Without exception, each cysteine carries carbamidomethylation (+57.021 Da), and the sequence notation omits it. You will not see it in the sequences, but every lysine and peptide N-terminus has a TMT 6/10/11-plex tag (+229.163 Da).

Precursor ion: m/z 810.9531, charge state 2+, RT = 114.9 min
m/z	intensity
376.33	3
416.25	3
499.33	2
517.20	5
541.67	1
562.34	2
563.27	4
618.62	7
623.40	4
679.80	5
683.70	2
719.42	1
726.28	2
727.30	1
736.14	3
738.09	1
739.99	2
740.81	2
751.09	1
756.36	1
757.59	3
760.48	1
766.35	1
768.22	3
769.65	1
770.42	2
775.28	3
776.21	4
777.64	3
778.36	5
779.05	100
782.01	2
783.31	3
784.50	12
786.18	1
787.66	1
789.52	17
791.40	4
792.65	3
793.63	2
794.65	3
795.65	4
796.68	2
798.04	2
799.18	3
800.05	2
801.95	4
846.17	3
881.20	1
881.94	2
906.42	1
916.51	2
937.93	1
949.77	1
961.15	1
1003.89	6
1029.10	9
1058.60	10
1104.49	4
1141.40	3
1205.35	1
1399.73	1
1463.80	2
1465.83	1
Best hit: WM(ox)PGITQWK
Confidence: highly likely
Modified residues: oxidation on M2
Molecular formula: C71[13C]8H119N15[15N]2O17S
Calculated mass: 1619.8900 Da
Precursor error: +1.0 ppm
Bond coverage: 4 of 8
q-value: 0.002
From protein: RNA cytosine C(5)-methyltransferase NSUN2 (NSUN2, Q08J23)
Location: 357-365
Precursor neutral mass: 1619.892 Da
Labelled peaks:
y1: 376.33
b1: 416.25
b2: 563.27
y4: 791.40
p-H2O 2+: 801.95
y7: 1058.60

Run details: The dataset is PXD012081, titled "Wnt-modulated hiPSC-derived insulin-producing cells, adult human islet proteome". Organism of origin: Homo sapiens. Experimental condition: run type: fraction series; material: hiPSC-derived pancreatic endocrine cells and adult pancreatic islets (mixed in TMT pool); extract: basic pH reversed-phase peptide fraction. The enzyme used for digestion was trypsin. The instrument was Orbitrap Fusion, and the fragmentation method was CID. Fragment masses are of low resolution, good to about 0.5 m/z.